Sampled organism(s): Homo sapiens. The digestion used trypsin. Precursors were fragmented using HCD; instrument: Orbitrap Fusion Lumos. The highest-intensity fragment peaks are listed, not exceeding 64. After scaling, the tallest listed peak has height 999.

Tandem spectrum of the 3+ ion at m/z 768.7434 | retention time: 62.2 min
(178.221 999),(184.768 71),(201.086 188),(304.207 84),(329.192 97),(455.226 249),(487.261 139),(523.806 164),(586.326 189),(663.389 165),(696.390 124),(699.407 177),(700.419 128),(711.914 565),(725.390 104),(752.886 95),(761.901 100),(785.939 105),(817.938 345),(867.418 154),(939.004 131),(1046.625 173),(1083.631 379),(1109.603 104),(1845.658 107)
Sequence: AEVQK(gg)LQM(ox)EAPHIIVGTPGR
Match confidence: 0.90
Modified residues: a diglycine remnant of ubiquitin on K5 and oxidation on M8
Molecular formula: C99H166N30O31S
Precursor error: +1.2 ppm
Intensity explained: 35%
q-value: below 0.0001
Species: Homo sapiens
Measured neutral mass: 2303.208 Da
Residues the ladder does not order: A1-E2, V3-Q4, L6-A10, P11-I13, G16-T17, P18-R20
Assigned peaks: 201.086 = b2, 329.192 = y3, 487.261 = y5, 523.806 = y10^2+, 586.326 = y6, 699.407 = y7, 752.886 = y14-17^2+, 785.939 = y15-64^2+, 817.938 = y15^2+, 939.004 = y16^2+, 1046.625 = y10